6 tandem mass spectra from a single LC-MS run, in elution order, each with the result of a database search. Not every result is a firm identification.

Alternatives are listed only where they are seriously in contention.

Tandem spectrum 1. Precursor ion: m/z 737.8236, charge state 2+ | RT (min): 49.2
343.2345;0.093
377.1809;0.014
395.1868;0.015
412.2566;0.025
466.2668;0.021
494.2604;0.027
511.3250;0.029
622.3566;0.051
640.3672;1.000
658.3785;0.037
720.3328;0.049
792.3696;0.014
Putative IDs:
1. YEEM[+15.9949]ISAEEQTK with an M+1 precursor | 0.60
Identified fragments:
792.3696 → y7

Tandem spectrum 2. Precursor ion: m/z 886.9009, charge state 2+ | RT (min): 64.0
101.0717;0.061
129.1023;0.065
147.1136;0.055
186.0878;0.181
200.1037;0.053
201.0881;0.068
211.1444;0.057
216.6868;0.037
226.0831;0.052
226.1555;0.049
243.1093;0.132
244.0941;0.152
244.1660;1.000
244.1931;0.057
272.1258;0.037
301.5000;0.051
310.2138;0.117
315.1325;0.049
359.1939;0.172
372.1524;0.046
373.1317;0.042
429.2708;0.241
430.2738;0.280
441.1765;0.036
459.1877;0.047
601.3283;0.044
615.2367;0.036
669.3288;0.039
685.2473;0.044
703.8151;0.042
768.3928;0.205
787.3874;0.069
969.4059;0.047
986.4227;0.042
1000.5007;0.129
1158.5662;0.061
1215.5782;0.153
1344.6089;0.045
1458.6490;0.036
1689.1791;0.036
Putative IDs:
1. ANENESQNVE[+57.0215]ELDPK | 0.65
2. ANENESQNVEE[+57.0215]LDPK | 0.05
These differ only in where the modification sits.
Identified fragments (best match):
147.1136 → y1 +K
244.1660 → y2 +P
359.1939 → y3 +D
601.3283 → y5 +EL
787.3874 → y6 +E[+57.0215]
1000.5007 → y8 +NV
1215.5782 → y10 +SQ
186.0878 → b2 +AN
315.1325 → b3 +E
986.4227 → b9
129.1023 → y1-H2O
226.1555 → y2-H2O
969.4059 → b9-NH3
226.0831 → int. NE-H2O
243.1093 → int. QN
244.0941 → int. NE
459.1877 → int. NESQ
101.0717 → Q immonium

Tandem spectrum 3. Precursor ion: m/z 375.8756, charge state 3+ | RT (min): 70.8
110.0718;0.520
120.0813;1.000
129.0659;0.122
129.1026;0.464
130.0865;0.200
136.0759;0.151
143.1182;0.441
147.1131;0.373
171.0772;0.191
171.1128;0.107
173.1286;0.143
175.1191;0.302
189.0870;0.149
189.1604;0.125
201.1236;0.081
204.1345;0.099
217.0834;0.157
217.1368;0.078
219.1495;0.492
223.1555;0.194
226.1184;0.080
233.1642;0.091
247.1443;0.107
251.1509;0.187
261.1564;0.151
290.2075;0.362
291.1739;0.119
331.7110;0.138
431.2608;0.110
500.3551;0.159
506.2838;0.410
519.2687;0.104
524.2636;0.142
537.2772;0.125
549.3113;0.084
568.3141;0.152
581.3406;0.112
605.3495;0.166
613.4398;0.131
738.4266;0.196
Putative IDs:
1. TDGLGLHGLNK with an M+1 precursor | 0.99
Identified fragments:
147.1131 → y1 +K
261.1564 → y2 +N
431.2608 → y4 +GL
568.3141 → y5 +H
738.4266 → y7 +GL
217.0834 → b2 +TD
129.1026 → y1-H2O
130.0865 → y1-NH3
189.0870 → a2
110.0718 → H immonium

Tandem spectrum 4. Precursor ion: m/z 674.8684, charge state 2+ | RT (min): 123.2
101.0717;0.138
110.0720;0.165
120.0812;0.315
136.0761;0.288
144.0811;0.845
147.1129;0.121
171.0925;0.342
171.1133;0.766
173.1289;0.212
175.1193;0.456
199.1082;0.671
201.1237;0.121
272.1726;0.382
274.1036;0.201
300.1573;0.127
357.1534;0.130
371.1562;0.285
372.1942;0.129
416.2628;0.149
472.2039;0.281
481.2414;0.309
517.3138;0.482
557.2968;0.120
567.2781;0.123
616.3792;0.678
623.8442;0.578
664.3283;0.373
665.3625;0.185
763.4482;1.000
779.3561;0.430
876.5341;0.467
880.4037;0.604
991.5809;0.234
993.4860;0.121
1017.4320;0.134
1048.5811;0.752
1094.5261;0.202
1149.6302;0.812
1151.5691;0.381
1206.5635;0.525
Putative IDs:
1. TPTGDLFVTAAVR with an M+1 precursor | 0.99
Identified fragments:
175.1193 → y1 +R
416.2628 → y4 +AAV
517.3138 → y5 +T
616.3792 → y6 +V
763.4482 → y7 +F
876.5341 → y8 +L
1048.5811 → y10 +GD
1149.6302 → y11 +T
623.8442 → y12(2+) +P
199.1082 → b2 +TP
300.1573 → b3 +T
472.2039 → b5 +GD
567.2781 → b6-H2O
171.1133 → a2
665.3625 → p-H2O(2+)
173.1289 → int. VT-CO
201.1237 → int. VT
274.1036 → int. TGD
371.1562 → int. PTGD
120.0812 → F immonium

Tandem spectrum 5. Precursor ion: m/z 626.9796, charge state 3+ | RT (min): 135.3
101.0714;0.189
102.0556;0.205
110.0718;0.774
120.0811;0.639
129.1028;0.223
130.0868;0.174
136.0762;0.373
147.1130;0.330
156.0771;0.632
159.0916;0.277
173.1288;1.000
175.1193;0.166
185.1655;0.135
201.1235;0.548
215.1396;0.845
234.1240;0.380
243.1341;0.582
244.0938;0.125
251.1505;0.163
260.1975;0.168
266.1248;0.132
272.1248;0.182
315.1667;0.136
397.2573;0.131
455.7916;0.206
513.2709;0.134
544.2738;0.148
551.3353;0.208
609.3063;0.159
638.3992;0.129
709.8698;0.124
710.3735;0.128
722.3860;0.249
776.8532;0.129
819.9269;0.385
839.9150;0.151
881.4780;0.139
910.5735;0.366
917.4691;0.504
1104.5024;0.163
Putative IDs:
1. SIEMHGTLEDQLQHLK | 0.90
Identified fragments:
147.1130 → y1 +K
260.1975 → y2 +L
397.2573 → y3 +H
638.3992 → y5 +LQ
881.4780 → y7 +DQ
709.8698 → y12(2+)
839.9150 → y14(2+) +EM
201.1235 → b2 +SI
129.1028 → y1-H2O
130.0868 → y1-NH3
173.1288 → a2
101.0714 → Q immonium
102.0556 → E immonium
110.0718 → H immonium
710.3735 → y12(2+) M+1

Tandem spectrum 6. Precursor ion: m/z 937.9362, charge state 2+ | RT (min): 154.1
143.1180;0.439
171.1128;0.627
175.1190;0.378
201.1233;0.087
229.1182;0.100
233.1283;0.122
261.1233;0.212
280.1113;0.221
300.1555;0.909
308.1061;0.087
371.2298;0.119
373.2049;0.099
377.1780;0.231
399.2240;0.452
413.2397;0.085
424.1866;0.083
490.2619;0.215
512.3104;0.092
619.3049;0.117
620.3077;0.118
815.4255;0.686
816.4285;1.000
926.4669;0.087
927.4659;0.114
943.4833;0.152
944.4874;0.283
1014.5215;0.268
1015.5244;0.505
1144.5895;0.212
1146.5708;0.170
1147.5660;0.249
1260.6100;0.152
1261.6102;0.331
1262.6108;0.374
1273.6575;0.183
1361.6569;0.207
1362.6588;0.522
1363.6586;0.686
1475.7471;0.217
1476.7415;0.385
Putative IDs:
1. C[+57.0215]FPYYPSPDVLYPEK | 0.30
2. M[+15.9949]IYSGNMRRPSQMMR with an M+1 precursor | 0.20
Different peptides fit this precursor.
Identified fragments (best match):
373.2049 → y3 +PEK
1144.5895 → y10
308.1061 → b2 +C[+57.0215]F
943.4833 → y8-NH3
280.1113 → a2

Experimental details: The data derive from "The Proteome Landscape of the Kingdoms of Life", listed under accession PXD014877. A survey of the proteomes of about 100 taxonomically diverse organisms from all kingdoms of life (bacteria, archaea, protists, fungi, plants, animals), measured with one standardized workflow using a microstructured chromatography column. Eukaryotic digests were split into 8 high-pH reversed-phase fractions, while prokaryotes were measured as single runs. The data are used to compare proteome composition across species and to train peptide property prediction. Enzyme: trypsin. How were the spectra acquired? On Q Exactive, using HCD.